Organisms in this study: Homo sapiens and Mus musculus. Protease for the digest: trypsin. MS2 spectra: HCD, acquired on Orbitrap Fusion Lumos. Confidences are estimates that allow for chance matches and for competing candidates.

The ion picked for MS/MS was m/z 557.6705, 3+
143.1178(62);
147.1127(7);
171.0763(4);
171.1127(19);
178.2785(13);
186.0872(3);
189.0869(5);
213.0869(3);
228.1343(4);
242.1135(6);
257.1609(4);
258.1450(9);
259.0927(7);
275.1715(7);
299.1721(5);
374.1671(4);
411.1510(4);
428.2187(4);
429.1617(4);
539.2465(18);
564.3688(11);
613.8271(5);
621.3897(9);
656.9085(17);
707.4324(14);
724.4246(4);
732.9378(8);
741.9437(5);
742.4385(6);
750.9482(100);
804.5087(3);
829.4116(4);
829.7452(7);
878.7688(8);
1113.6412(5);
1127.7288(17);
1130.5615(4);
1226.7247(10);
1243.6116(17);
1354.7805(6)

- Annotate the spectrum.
  a2 = 143.1178, y1 = 147.1127, internal-ST-H2O = 171.0763, b2 = 171.1127, internal-AN = 186.0872, internal-ST = 189.0869, y2-H2O = 257.1609, b3 = 258.1450, y2 = 275.1715, internal-STAN = 374.1671, y9++ = 564.3688, y10++ = 621.3897, y11++ = 656.9085, y12++ = 707.4324, y13-H2O++ = 741.9437, y13-NH3++ = 742.4385, y13++ = 750.9482, y6 = 804.5087, y9 = 1127.7288

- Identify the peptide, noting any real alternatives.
  AVSTANPLLRIFIQK [very high]

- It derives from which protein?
  Partitioning defective 6 homolog beta (PARD6B, Q9BYG5, Homo sapiens), residues 81 to 95 (not unique: other genes encoding it, 1).

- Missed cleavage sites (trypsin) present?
  1 altogether: after R10.